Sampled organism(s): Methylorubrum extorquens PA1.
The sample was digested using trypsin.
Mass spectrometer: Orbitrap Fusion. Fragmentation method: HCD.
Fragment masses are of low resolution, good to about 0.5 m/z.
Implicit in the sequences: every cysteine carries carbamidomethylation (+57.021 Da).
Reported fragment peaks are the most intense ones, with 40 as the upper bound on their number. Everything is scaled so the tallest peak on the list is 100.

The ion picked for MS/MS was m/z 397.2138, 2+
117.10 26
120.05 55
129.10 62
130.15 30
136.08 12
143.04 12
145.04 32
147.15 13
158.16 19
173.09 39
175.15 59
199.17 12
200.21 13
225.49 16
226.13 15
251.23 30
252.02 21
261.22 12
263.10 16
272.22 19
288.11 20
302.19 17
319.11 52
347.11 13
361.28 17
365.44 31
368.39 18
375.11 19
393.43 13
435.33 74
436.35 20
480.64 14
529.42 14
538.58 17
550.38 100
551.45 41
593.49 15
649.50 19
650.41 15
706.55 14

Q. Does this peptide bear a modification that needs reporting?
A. No modifications to list.

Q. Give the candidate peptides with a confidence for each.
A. SGVDFLR
Estimated probability: 0.99
Runners-up: n/a

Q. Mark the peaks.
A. a2 = 117.10; immonium F = 120.05; b2 = 145.04; y1-NH3 = 158.16; y1 = 175.15; b3-H2O = 226.13; y2 = 288.11; y3 = 435.33; y3 isotope = 436.35; y4 = 550.38; y4 isotope = 551.45; y5 = 649.50; y6 = 706.55

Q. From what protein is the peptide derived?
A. cellulase (TK0001_4697, A0A2N9AVD0), residues 287 to 293; number of other genes with the same peptide: 2.

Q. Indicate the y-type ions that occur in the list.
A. y1, y2, y3, y4, y5 and y6.

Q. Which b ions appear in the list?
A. b2.